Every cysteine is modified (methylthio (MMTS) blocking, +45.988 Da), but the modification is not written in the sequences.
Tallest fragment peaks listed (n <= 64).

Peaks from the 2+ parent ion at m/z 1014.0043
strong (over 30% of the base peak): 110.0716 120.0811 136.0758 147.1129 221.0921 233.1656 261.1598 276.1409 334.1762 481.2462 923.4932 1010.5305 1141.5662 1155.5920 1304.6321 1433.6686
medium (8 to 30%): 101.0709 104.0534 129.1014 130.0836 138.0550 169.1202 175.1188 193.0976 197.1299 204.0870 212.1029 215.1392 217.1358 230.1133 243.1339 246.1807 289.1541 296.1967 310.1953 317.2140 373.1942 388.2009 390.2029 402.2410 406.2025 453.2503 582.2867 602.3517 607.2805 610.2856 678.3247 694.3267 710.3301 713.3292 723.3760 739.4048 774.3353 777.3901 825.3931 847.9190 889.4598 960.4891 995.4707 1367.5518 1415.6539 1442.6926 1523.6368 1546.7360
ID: GYIFLEYMSPSHAVDAVK
Reliability: confident
Formula: C94H139N21O27S
Calculated mass: 2025.9870 Da
Explained intensity: 63%
Bond coverage: 13 of 17
From protein: Eukaryotic translation initiation factor 3 subunit B (EIF3B, A0A8V0ZC55)
Precursor neutral mass: 2025.994 Da
Order taken from the database: G1-Y2, P10-S11, A13-D15
Assignments: y1+ = 147.11, y2+ = 246.18, y3+ = 317.21, y6+ = 602.35, y7+ = 739.40, y9+ = 923.49, y10+ = 1010.53, y11+ = 1141.57, y12+ = 1304.63, y13+ = 1433.67, b2+ = 221.09, b3+ = 334.18, b4+ = 481.25, b6+ = 723.38, b12++ = 713.33, y1-H2O+ = 129.10, y9-H2O++ = 453.25, y13-H2O+ = 1415.65, a2+ = 193.10, LE-CO internal = 215.14, IF-CO internal = 233.17, LE internal = 243.13, IF internal = 261.16, FLE internal = 390.20, PSHAVD internal = 607.28, immonium M = 104.05, immonium H = 110.07, immonium F = 120.08, immonium Y = 136.08

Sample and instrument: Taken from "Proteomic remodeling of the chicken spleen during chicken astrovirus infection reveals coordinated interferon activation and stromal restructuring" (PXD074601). Sample species: Gallus gallus. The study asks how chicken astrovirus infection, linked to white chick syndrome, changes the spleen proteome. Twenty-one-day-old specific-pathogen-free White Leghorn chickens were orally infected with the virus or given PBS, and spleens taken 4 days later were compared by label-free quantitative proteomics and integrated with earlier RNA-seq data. Protease for the digest: trypsin. Instrument used: Q Exactive.